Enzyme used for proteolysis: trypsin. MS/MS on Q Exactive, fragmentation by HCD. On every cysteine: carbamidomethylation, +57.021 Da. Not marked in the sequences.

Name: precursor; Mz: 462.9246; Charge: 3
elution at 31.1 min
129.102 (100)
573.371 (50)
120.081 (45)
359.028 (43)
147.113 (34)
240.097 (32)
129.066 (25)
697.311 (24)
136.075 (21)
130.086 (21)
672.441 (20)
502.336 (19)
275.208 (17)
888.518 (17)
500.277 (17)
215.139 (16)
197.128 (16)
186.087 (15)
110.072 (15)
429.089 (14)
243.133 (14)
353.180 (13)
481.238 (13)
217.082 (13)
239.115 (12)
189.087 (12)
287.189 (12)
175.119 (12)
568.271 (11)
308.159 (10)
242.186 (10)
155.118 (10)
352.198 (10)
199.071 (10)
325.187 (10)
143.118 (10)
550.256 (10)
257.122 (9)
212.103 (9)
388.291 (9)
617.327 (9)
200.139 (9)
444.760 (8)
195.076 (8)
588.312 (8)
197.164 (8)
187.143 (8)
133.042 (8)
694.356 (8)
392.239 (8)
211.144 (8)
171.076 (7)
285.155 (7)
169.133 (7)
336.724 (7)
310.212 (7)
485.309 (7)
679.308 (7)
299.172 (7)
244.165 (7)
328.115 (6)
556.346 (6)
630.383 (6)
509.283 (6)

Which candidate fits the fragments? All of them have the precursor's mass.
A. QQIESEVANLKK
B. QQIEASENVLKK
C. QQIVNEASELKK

A = QQIESEVANLKK.

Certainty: high
Fragment ions:
ion	m/z
y1 +K	147.113
y2 +K	275.208
y3 +L	388.291
y4 +N	502.336
y5 +A	573.371
y5^2+	287.189
y6 +V	672.441
y6^2+	336.724
y8 +SE	888.518
y8^2+	444.760
y9^2+ +E	509.283
b2 +QQ	257.122
y1-H2O	129.102
y1-NH3	130.086
y4-NH3	485.309
y5-NH3	556.346
y7-H2O^2+	392.239
y9-H2O^2+	500.277
b2-H2O	239.115
b2-NH3	240.097
b3-H2O	352.198
b3-NH3	353.180
b4-H2O	481.238
b5-H2O	568.271
b6-H2O	697.311
internal VAN	285.155
internal ANL	299.172